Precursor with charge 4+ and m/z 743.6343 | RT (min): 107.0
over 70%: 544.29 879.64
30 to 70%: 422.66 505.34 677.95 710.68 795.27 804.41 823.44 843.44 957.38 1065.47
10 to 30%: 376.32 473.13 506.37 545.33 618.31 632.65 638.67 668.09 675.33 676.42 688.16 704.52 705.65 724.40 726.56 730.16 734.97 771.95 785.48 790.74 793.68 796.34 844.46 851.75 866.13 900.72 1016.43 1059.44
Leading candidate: (tmt)-GWAPPGPS(ph)PSSGALDLLDTPAGLEK(tmt)
Probability correct: 0.60
Competing matches: (tmt)-GWAPPGPSPSS(ph)GALDLLDTPAGLEK(tmt) (0.15); (tmt)-GWAPPGPSPS(ph)SGALDLLDTPAGLEK(tmt) (0.10)
Organism: Homo sapiens
Observed mass: 2970.508 Da
Explained peaks (first sequence):
ion	m/z
y1	376.32
b2	473.13
y2	505.34
y2 M+1	506.37
b3	544.29
b3 M+1	545.33
y3	618.31
y4	675.33
y4 M+1	676.42
b13^2	730.16
b6	795.27
b6 M+1	796.34
y6	843.44
y6 M+1	844.46
b16-H3PO4^2	851.75
b16^2	900.72
y17^2 or b17^2	957.38
b19-H3PO4^2	1016.43
y8 or b8	1059.44
b19^2	1065.47

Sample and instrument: The biological source of the sample is Homo sapiens. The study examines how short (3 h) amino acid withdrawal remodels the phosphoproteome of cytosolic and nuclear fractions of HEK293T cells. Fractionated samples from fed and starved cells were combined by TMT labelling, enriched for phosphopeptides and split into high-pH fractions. Recorded for this sample: strain: HEK293T; material: cells; extract: phosphopeptide enrichment (Fe-NTA); fraction: 6. Protease used: trypsin. Note that the data were acquired on Orbitrap Fusion Lumos with CID fragmentation. Expect fragment mass errors of up to 0.5 m/z.